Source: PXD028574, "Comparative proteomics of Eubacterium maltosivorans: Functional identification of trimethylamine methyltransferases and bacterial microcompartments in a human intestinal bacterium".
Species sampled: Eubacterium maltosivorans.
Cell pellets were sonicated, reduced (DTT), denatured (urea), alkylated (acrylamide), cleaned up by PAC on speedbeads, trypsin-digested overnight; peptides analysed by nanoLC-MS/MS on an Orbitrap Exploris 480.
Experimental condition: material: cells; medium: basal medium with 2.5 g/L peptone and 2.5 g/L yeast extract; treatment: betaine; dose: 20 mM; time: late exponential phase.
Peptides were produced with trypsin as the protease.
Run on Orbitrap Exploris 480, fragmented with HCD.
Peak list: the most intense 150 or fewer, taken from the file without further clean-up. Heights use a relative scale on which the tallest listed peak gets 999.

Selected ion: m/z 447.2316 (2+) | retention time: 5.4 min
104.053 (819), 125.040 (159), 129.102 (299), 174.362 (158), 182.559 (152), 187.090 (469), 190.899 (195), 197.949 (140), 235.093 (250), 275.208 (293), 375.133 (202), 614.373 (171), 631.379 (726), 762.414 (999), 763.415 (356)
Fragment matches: y6 762.414 | Imm-M 104.053 | y5 631.379 | y6+i 763.415 | y1-H2O 129.102 | y2 275.208 | a2 235.093 | internal-MEN 375.133
Match: MMENIKK
Chance of being right: 95%
Mods: none
Molecular formula: C37H68N10O11S2
Error: -2.7 ppm
Matched intensity: 73%
Source protein: NIF system FeS cluster assembly NifU N-terminal domain-containing protein (CPZ25_016670, A0A4P9CB76)
Protein positions: 194-200
Taxon: Eubacterium maltosivorans
Neutral mass: 892.449 Da
Order taken from the database: E3-I5